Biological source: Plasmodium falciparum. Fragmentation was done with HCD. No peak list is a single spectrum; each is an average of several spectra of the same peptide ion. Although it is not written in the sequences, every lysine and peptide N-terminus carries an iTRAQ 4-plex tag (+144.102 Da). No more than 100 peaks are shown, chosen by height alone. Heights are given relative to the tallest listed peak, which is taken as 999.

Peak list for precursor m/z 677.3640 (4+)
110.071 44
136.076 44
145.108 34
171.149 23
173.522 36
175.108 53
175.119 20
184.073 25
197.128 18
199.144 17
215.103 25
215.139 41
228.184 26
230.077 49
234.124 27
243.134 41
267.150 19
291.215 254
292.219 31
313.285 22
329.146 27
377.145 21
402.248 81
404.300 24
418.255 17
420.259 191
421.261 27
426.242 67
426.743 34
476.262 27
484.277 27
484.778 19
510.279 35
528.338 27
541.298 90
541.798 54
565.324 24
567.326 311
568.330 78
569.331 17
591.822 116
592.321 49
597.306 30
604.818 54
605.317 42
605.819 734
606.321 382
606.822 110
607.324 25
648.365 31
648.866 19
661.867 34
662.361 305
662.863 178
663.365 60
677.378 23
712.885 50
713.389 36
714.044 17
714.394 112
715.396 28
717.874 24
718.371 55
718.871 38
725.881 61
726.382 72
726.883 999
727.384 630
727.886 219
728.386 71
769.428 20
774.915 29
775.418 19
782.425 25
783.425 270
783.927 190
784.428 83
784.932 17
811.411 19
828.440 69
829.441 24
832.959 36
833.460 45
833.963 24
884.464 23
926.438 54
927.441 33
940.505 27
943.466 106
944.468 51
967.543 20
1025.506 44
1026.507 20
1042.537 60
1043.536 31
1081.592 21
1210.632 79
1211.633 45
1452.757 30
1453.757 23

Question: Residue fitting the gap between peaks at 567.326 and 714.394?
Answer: Peak-to-peak difference 147.068; matches phenylalanine (F), residue mass 147.068.

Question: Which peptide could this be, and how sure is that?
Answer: NLRPVNENEIELVVDNFFEK [very strong]

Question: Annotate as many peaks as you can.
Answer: 145.108 (intact tag), 171.149 (VV-CO internal), 197.128 (PV internal), 199.144 (VV internal), 215.103 (VD internal), 215.139 (EI-CO internal), 230.077 (DN internal), 243.134 (EI internal), 291.215 (y1), 292.219 (y1 isotope), 329.146 (VDN internal), 377.145 (DNF internal), 402.248 (y2-H2O), 420.259 (y2), 421.261 (y2 isotope), 484.277 (b7++), 484.778 (b7++ isotope), 528.338 (b3), 541.298 (b8++), 541.798 (b8++ isotope), 567.326 (y3), 568.330 (y3 isotope), 569.331 (y3 2nd isotope), 597.306 (b9-NH3++), 605.819 (b9++), 606.321 (b9++ isotope), 606.822 (b9++ 2nd isotope), 607.324 (b9++ 3rd isotope), 662.361 (b10++), 662.863 (b10++ isotope), 663.365 (b10++ 2nd isotope), 714.394 (y4), 715.396 (y4 isotope), 717.874 (b11-H2O++), 718.371 (b11-NH3++), 718.871 (b11-NH3++ isotope), 726.883 (b11++), 727.384 (b11++ isotope), 727.886 (b11++ 2nd isotope), 728.386 (b11++ 3rd isotope), 774.915 (b12-NH3++), 775.418 (b12-NH3++ isotope), 783.425 (b12++), 783.927 (b12++ isotope), 784.428 (b12++ 2nd isotope), 784.932 (b12++ 3rd isotope), 811.411 (y5-NH3), 828.440 (y5), 829.441 (y5 isotope), 832.959 (b13++), 833.460 (b13++ isotope), 833.963 (b13++ 2nd isotope), 926.438 (y6-NH3), 927.441 (y6-NH3 isotope), 943.466 (y6), 944.468 (y6 isotope), 967.543 (b7), 1025.506 (y7-NH3), 1026.507 (y7-NH3 isotope), 1042.537 (y7), 1043.536 (y7 isotope), 1081.592 (b8), 1210.632 (b9), 1211.633 (b9 isotope), 1452.757 (b11), 1453.757 (b11 isotope)

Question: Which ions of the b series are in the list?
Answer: b3, b7, b8, b9, b10, b11, b12 and b13.

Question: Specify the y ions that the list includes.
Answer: y1, y2, y3, y4, y5, y6 and y7.

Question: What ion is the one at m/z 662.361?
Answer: The peak at m/z 662.361 comes from b10++, that is, the first 10 residues (NLRPVNENEI), charge 2+.